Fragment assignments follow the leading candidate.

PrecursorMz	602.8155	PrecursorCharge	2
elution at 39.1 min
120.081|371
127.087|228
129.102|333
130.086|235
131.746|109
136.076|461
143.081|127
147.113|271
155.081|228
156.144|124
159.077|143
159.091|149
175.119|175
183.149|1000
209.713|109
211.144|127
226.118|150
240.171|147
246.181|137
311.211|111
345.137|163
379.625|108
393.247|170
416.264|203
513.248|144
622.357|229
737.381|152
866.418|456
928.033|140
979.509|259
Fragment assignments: 120.081 immonium F, 129.102 y1-H2O, 130.086 y1-NH3, 147.113 y1, 226.118 b3, 246.181 y2, 345.137 int. DTQ, 393.247 y3, 622.357 y5, 737.381 y6, 866.418 y7, 979.509 y8
Sequence: AGPIEDTQFVK
Estimated confidence: 0.99
Mods: none
Elemental formula: C54H85N13O18
Calculated monoisotopic mass: 1203.6136 Da
Mass error: +2.4 ppm
Backbone bonds with an ion: 7 of 10
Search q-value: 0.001
Protein's organism: Planoprotostelium fungivorum
Neutral mass: 1203.616 Da
Order taken from the database: A1-P3, T7-Q8

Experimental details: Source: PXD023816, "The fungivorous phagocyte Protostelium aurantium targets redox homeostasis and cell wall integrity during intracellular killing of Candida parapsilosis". Species in the dataset: Lodderomyces parapsilosis and Planoprotostelium fungivorum. Amoebae sonicated; granule-enriched pellet extracted with 2% acetic acid, concentrated (10 kDa filter), reduced, alkylated, precipitated, trypsin/LysC digested; nano-LC (Acclaim PepMap C18, 50 cm) on Q Exactive HF, positive mode, data-dependent Top15 HCD. Sample conditions: material: amoeba trophozoite cytoplasmic granules; medium: 2 mM phosphate buffer with Candida parapsilosis as food; extract: 2% acetic acid extract of membrane pellet, 10 kDa concentrated. The digesting enzyme was trypsin. Acquisition was done on Q Exactive HF.